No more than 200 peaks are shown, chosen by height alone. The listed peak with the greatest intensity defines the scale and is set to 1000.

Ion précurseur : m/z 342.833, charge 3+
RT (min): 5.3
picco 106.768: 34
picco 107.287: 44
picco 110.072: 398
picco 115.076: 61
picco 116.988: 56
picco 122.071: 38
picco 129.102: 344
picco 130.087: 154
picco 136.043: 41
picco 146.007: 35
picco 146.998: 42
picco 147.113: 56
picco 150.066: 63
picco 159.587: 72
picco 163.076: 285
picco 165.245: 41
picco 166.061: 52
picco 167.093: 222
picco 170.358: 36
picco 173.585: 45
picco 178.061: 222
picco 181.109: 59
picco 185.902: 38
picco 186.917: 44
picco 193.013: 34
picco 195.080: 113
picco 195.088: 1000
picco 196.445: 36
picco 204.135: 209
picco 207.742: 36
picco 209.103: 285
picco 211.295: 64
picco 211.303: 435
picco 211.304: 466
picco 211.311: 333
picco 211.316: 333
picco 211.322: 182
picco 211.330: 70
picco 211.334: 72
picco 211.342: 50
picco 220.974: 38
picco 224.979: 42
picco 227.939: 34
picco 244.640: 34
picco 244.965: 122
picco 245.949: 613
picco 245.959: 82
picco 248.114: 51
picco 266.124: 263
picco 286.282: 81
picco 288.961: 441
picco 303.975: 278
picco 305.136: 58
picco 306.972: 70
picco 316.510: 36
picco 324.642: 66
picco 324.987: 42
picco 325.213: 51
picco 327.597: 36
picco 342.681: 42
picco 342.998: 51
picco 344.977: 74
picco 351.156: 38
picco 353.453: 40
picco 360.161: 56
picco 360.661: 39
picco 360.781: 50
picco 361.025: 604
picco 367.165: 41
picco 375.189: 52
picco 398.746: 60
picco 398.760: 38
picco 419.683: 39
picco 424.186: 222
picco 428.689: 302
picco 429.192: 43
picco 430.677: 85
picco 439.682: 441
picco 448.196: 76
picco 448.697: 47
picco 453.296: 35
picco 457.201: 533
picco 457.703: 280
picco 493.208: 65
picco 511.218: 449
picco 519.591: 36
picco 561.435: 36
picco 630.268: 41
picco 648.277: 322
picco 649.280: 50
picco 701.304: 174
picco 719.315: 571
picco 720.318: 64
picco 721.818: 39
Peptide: IGHAHSGM(diox)GK, 0.90
Chemical formula: C41H67N15O14S
Cleavages seen: 9 of 9
Order not shown by the fragments: none
Matched peaks:
- y1, 147.113
- y2, 204.135
- y3, 367.165
- y4, 424.186
- y5, 511.218
- y6, 648.277
- y6²⁺, 324.642
- y7, 719.315
- y7²⁺, 360.161
- y8²⁺, 428.689
- y9²⁺, 457.201
- y9³⁺, 305.136
- y1-H2O, 129.102
- y1-NH3, 130.087
- y5-H2O, 493.208
- y6-H2O, 630.268
- y7-H2O, 701.304
- y7-H2O²⁺, 351.156
- y8-H2O²⁺, 419.683
- y9-H2O²⁺, 448.196
- GHA internal, 266.124
- imm H, 110.072
- y7²⁺ iso1, 360.661
- y8²⁺ iso1, 429.192
- y9-H2O²⁺ iso1, 448.697
- y9²⁺ iso1, 457.703
- y6 iso1, 649.280
- y7 iso1, 720.318

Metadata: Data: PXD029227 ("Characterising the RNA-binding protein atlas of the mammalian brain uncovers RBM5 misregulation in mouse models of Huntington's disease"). Source species: Mus musculus. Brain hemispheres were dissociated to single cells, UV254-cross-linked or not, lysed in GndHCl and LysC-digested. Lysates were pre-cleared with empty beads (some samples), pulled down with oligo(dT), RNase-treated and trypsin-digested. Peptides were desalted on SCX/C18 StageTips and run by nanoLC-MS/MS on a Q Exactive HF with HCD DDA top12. Conditions of this sample: material: brain hemisphere dissociated cells; genotype: wild type (R6/2 littermate); treatment: not cross-linked; extract: oligo(dT) pull-down of RNA-bound peptides; method: Q Exactive HF, C18 nanoLC, DDA. The digesting enzyme was trypsin. The fragments were produced by HCD.